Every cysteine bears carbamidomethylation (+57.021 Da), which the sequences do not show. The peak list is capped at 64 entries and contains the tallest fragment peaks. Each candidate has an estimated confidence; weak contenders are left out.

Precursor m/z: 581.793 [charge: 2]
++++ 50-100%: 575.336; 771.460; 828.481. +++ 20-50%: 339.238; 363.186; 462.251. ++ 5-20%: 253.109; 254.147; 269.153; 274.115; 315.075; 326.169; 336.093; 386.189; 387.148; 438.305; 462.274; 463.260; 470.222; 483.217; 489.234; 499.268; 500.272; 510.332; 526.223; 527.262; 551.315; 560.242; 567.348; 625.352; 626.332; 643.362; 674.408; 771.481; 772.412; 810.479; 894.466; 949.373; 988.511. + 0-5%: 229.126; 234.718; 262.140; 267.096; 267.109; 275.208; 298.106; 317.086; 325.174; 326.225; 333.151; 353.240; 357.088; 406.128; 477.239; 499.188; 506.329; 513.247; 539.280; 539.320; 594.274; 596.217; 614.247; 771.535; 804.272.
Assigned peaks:
ion	m/z
GPV internal	254.147
y2	262.140
y3	363.186
y4	462.251
y5	575.336
PVIVTD internal	625.352
y6	674.408
y7	771.460
y8	828.481
y9	988.511
Best match: SSCGPVIVTDK
Posterior probability: 99%
Modifications: only the fixed ones; Molecular formula: C48H83N13O18S; Intensity explained: 48%; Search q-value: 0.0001; Precursor neutral mass: 1161.571 Da

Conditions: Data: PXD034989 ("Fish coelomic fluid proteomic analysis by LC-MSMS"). Digest: trypsin. The data come from timsTOF Pro.